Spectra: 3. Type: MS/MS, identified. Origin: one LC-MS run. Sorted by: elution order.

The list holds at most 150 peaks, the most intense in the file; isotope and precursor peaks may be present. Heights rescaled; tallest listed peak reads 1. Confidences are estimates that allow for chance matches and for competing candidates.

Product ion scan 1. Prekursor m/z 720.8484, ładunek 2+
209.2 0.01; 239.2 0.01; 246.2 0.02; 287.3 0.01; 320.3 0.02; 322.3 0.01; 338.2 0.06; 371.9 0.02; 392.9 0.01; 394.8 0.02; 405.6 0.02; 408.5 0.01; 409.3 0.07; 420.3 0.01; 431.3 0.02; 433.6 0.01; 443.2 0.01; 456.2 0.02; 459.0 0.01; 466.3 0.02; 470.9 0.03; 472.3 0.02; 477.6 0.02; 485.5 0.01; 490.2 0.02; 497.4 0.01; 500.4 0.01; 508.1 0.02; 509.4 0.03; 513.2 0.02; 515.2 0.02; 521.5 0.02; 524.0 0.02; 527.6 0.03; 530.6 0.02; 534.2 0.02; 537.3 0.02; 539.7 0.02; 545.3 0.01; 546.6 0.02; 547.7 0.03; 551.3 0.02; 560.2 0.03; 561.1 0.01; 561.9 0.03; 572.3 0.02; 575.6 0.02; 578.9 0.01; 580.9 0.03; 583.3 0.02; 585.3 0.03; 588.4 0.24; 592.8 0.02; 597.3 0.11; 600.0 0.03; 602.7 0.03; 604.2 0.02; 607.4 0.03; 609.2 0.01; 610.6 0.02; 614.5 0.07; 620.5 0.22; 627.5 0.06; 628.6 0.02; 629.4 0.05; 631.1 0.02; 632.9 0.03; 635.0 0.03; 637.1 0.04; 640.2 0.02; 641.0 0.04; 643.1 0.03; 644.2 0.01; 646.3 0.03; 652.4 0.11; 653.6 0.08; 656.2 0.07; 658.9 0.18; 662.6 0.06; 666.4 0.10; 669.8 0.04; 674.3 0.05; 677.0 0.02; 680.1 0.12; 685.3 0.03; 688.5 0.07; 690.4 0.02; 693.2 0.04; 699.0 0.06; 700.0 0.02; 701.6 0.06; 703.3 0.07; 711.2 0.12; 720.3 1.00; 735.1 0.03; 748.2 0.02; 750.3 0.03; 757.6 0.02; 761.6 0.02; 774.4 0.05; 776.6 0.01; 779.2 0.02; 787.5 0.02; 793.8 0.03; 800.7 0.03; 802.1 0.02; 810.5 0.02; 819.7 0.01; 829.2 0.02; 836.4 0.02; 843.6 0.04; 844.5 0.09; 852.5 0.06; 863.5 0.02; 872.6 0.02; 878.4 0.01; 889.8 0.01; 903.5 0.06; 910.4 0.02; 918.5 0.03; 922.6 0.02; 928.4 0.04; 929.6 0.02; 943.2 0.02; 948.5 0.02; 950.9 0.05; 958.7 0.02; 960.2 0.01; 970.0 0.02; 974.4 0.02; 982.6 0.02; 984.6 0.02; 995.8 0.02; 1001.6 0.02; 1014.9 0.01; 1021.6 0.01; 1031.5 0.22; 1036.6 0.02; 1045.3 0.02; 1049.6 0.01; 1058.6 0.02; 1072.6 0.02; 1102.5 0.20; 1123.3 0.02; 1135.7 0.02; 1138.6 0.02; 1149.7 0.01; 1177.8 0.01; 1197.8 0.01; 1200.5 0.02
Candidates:
* SLHAGAEADPATGSR with an M+1 precursor - 0.99
PTMs: none
Formula: C58H94N20O23
Calculated mass: 1438.6801 Da
Intensity explained: 25%
Peak assignments: 320.3 = b3-H2O, 338.2 = b3, 409.3 = b4, 420.3 = y4, 466.3 = b5, 537.3 = b6, 588.4 = y6, 620.5 = y13²⁺, 666.4 = b7, 677.0 = y14²⁺, 703.3 = y7, 711.2 = parent-H2O²⁺, 774.4 = y8, 852.5 = b9, 903.5 = y9, 974.4 = y10, 1031.5 = y11, 1102.5 = y12

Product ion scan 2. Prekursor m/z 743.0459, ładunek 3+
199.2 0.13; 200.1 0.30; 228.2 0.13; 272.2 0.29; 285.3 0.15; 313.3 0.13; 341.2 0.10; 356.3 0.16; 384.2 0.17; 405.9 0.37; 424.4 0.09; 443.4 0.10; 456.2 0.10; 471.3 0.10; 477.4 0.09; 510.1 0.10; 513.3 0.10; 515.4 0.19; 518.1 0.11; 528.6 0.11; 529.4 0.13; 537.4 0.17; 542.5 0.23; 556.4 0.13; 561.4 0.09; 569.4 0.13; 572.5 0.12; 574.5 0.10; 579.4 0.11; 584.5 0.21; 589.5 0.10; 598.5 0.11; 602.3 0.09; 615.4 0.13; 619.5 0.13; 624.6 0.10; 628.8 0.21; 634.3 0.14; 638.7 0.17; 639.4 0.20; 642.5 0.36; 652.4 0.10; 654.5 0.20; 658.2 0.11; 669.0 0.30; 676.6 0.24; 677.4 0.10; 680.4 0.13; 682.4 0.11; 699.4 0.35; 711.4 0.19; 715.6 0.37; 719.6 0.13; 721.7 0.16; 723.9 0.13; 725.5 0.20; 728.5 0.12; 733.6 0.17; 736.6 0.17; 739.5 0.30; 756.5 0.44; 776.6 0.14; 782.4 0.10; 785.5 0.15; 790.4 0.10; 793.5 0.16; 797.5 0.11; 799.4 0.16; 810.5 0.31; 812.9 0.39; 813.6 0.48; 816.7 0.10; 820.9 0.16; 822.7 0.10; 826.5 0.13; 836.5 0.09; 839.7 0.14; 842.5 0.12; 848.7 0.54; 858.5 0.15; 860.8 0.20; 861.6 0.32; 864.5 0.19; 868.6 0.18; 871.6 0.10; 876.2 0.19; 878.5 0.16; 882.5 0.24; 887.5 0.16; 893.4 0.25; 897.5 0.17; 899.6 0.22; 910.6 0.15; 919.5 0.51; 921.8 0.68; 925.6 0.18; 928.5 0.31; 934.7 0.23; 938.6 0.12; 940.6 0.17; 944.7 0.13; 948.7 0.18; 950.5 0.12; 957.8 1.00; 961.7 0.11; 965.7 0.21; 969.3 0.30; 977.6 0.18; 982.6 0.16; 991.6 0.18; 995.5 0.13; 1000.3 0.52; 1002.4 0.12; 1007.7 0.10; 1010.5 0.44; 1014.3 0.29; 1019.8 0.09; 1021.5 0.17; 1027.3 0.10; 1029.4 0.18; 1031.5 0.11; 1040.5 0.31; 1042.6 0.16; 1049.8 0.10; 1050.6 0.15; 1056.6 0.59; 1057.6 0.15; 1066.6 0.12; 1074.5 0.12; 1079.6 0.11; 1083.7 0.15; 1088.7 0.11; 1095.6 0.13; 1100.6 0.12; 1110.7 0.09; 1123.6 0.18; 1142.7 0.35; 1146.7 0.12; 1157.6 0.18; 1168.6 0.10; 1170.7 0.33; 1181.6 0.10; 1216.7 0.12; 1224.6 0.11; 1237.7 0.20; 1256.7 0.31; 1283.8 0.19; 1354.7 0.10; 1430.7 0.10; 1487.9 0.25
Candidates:
* GAALAFAHGFNIHYNQIEPR with an M+1 precursor - 0.99
PTMs: none
Formula: C102H148N30O27
Calculated mass: 2225.1130 Da
Intensity explained: 26%
Peak assignments: 200.1 = b3, 272.2 = y2, 313.3 = b4, 384.2 = b5 or y3-NH3, 513.3 = b6-H2O, 602.3 = b7, 642.5 = y10²⁺ or y5, 654.5 = b13²⁺, 739.5 = b8, 756.5 = y6, 812.9 = y13²⁺, 848.7 = y14²⁺, 919.5 = y7, 921.8 = y15²⁺, 957.8 = y16²⁺, 1014.3 = y17²⁺, 1049.8 = y18²⁺, 1056.6 = y8, 1170.7 = b12, 1283.8 = y10, 1430.7 = y11, 1487.9 = y12

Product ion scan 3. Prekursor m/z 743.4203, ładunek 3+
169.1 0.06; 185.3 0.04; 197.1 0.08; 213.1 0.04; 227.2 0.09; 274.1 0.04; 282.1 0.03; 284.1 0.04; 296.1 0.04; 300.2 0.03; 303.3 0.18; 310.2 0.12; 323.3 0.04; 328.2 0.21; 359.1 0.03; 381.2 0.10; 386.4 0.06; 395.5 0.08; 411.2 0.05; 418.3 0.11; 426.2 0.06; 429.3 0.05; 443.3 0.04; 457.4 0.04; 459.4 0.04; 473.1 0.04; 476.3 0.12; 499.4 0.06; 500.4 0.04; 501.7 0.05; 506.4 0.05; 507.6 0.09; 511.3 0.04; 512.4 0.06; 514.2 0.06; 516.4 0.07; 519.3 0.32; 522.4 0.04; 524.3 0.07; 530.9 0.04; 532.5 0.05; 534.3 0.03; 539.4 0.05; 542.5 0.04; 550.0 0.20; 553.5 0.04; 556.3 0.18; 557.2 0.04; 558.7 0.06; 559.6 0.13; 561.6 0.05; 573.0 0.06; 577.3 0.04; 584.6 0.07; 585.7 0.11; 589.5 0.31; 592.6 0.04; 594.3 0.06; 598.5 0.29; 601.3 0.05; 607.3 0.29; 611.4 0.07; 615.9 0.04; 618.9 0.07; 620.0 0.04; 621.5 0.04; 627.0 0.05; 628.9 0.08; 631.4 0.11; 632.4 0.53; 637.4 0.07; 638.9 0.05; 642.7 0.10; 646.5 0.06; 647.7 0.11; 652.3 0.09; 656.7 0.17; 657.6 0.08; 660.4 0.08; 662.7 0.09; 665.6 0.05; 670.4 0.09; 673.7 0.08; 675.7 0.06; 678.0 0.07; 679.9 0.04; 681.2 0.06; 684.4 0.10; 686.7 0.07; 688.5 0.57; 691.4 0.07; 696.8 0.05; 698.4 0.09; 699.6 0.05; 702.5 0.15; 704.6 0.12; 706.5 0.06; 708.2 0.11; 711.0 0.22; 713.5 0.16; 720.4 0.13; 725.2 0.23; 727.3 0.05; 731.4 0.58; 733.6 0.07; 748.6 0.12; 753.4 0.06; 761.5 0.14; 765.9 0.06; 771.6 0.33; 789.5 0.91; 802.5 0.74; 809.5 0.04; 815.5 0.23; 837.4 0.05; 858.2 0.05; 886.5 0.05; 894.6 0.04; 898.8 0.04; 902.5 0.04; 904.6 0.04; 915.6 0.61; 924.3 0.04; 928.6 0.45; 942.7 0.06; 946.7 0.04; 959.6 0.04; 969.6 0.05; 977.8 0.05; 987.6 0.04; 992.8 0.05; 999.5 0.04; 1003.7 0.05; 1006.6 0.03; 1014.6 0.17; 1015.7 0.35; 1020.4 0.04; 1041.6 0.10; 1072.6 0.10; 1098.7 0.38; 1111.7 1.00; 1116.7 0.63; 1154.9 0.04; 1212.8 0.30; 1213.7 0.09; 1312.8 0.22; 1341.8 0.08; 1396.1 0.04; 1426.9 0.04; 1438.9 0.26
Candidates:
* HGPLALVTPETPVLAVLTDGAR with an M+1 precursor - 0.99
PTMs: none
Formula: C100H167N27O30
Calculated mass: 2226.2372 Da
Intensity explained: 56%
Peak assignments: 303.3 = y3, 418.3 = y4, 476.3 = b5, 519.3 = y5, 550.0 = b11-H2O²⁺, 556.3 = y11²⁺, 589.5 = b6, 607.3 = b12²⁺ or y12²⁺, 632.4 = y6, 656.7 = b13²⁺, 662.7 = y13-H2O²⁺, 670.4 = b7-H2O, 688.5 = b7, 704.6 = b14-H2O²⁺, 711.0 = y14-H2O²⁺, 713.5 = b14²⁺ or y7-H2O, 731.4 = y7, 761.5 = a8 or y15-H2O²⁺, 771.6 = b8-H2O, 789.5 = b8, 802.5 = y8, 886.5 = b9, 915.6 = y9, 1014.6 = y10, 1015.7 = b10, 1098.7 = b11-H2O, 1111.7 = y11, 1116.7 = b11, 1212.8 = y12, 1312.8 = b13, 1341.8 = y13, 1438.9 = y14

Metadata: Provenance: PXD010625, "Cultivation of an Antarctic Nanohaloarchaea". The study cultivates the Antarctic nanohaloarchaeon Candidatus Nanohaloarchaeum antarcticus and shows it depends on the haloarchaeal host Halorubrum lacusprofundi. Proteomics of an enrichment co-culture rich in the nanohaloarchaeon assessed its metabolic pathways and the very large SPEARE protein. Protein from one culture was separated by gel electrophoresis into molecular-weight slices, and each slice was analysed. Experimental condition: run type: fraction series; organism: Candidatus Nanohaloarchaeum antarcticus with Halorubrum lacusprofundi (enrichment co-culture); material: cells (whole cell protein extract); extract: SDS-PAGE gel slice, in-gel trypsin digest; fraction: gel slice 52-95 kDa. Proteins were proteolysed with trypsin. Acquisition instrument: Orbitrap Fusion Lumos. Fragment m/z values are accurate only to about 0.5.